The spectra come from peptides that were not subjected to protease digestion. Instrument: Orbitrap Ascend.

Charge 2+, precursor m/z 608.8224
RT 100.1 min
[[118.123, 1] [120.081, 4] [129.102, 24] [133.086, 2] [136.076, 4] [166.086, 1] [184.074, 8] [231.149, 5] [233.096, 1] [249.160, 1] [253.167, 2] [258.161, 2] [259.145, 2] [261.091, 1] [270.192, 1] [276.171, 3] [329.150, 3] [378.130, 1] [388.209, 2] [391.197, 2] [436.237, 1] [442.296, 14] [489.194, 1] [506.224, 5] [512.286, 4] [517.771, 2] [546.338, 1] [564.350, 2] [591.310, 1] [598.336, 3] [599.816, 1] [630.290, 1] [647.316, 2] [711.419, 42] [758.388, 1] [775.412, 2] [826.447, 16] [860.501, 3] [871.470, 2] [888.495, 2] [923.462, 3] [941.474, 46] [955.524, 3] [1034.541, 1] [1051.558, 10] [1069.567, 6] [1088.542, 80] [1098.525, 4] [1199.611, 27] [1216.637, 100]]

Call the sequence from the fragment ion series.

The precursor m/z of 608.8224 at charge 2+ translates to a neutral mass of 1215.630 Da.

y series, read from the C-terminus, beginning at water plus a proton (19.018):
y1 166.086: +147.068 = F
y2 329.150: +163.064 = Y
y4 598.336: +269.186 = a gap that could be L/I + R
y5 711.419: +113.083 = L/I
y6 826.447: +115.028 = D
y7 941.474: +115.027 = D
y8 1088.542: +147.068 = F
Delta (MH+ - last y): 128.10 = K

b series (read from the N-terminus; start 1.007, a proton):
b2 276.171: +275.164 = a gap that could be F + K
b3 391.197: +115.026 = D
b4 506.224: +115.027 = D
b6 775.412: +269.188 = a gap that could be L/I + R
b7 888.495: +113.083 = L/I
b8 1051.558: +163.063 = Y
From the last b ion up to MH+ less water: 147.07 = F

The complement of y 598.336 lies 156.10 from b 775.412: R

The peptide matched here is KFDDIRIYF; its mass is calculated as 1215.629 Da. The ladders do not distinguish L from I.

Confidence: very strong
Labelled peaks: {"prec": 1216.64, "y8": 1088.54, "y7": 941.47, "y5": 711.42, "y6": 826.45, "b8": 1051.56, "b4": 506.22, "immonium Y": 136.08, "immonium F": 120.08, "y4": 598.34, "a7": 860.50, "y2": 329.15, "y7-H2O": 923.46, "b2": 276.17, "b3": 391.20, "b8-NH3++": 517.77, "b6": 775.41, "b6++": 388.21, "b7-NH3": 871.47, "b2-NH3": 259.15, "b2-H2O": 258.16, "b7": 888.50, "y1": 166.09, "b6-NH3": 758.39, "b4-NH3": 489.19, "prec-H2O++": 599.82, "b7-NH3++": 436.24, "int. FDD": 378.13, "int. IRIY": 546.34, "b8-NH3": 1034.54, "int. IR": 270.19}